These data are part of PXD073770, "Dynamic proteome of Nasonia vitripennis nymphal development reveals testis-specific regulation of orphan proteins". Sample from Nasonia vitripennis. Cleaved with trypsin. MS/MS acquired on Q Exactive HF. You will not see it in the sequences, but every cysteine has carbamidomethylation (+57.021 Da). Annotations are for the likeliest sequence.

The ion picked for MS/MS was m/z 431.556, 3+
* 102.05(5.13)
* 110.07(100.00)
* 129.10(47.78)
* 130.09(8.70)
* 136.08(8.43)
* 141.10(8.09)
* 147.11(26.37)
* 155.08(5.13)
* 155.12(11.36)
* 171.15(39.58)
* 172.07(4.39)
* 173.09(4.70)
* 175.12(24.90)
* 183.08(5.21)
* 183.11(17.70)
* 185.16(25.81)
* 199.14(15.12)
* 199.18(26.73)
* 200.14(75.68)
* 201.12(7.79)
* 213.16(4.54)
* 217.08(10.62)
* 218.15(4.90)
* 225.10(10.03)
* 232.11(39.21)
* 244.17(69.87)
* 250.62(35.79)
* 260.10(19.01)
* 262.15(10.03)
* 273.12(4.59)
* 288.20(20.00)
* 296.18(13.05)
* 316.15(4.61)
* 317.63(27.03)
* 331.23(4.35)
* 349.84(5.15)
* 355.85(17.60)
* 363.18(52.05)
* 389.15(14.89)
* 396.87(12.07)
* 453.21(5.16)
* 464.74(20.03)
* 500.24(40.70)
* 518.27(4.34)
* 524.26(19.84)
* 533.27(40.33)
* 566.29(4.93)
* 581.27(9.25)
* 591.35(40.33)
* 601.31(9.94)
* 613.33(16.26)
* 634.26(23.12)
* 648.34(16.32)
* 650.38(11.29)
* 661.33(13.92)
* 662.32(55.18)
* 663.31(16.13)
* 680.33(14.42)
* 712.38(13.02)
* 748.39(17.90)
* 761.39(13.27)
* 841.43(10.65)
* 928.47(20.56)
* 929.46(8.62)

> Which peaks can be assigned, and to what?
y(1) +R: 175.12
y(3) +GM: 363.18
y(4) +H: 500.24
y(4)++: 250.62
y(5) +L: 613.33
y(7) +EV: 841.43
y(8) +S: 928.47
y(8)++: 464.74
y(9)++ +H: 533.27
y(9)+++: 355.85
b(5): 581.27
b(6) +V: 680.33
y(9)-H2O++: 524.26
b(6)-NH3: 663.31
a(2): 200.14
internal VL-CO: 185.16
internal VL: 213.16
internal SE: 217.08
internal HS: 225.10
internal SEV: 316.15
internal HSEV: 453.21
immonium E: 102.05
immonium H: 110.07

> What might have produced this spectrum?
NIHSEVLHGMR [99%]